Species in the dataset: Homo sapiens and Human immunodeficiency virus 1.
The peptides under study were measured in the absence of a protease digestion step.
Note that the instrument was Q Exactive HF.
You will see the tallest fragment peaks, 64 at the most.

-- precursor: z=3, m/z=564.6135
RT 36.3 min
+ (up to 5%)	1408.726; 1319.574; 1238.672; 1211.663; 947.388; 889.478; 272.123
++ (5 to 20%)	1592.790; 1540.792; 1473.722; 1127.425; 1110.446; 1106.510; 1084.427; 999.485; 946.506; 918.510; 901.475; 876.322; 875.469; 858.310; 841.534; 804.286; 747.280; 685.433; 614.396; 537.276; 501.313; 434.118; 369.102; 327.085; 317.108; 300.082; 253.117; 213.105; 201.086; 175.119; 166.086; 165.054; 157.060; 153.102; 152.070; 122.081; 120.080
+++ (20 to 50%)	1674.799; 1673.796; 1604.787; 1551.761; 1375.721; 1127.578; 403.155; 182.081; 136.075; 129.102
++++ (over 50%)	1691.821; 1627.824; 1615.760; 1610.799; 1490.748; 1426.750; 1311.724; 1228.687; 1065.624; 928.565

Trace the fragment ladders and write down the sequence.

The precursor ion (m/z 564.6135, charge 3+) has a neutral mass of 1690.819 Da.

Stepping through the y ions from the C-terminus, beginning from water plus a proton (19.018):
y1 175.119: +156.101 = R
y(n) 501.313: +326.194 = an open gap
y(n) 614.396: +113.083 = L/I
y(n) 685.433: +71.037 = A
y(n) 841.534: +156.101 = R
y(n) 928.565: +87.031 = S
y(n) 1065.624: +137.059 = H
y(n) 1228.687: +163.063 = Y
y(n) 1375.721: +147.034 = M(+15.99)
y(n) 1490.748: +115.027 = D
y(n) 1604.787: +114.039 = N
Spacing between the final y ion and MH+: 87.04 = S

Reading from the N-terminal end, the b series starts at a proton (1.007):
b(n) 317.108: +316.101 = an open gap
b(n) 1319.574: +1002.466 = an open gap
From: last b ion; to: whole peptide (MH+ - H2O); difference: 354.24 = an open gap

The complement of y 501.313 lies 128.05 from b 1319.574: Q
The complement of y 175.119 lies 198.14 from b 1319.574: maybe V + V

Reading, N- to C-terminus: SNDM(ox)YHSRALQ[198.14]R (unresolved stretches are given as masses). Read L as L or I.

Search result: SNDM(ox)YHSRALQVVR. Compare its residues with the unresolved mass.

198.14 = VV (calculated 198.137)
Its calculated mass is 1690.821 Da, and the precursor gives 1690.819.

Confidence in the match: 99%
What each peak is: immonium Y (136.075) | y1 (175.119) | b3-NH3 (300.082) | b3 (317.108) | y4 (501.313) | y5 (614.396) | y6 (685.433) | y7 (841.534) | y8 (928.565) | y9 (1065.624) | y10-NH3 (1211.663) | y10 (1228.687) | y11-CH4SO (1311.724) | b11 (1319.574) | y11 (1375.721) | y12-CH4SO (1426.750) | y12-NH3 (1473.722) | y12 (1490.748) | y13-CH4SO (1540.792) | y13 (1604.787) | precursor (1691.821)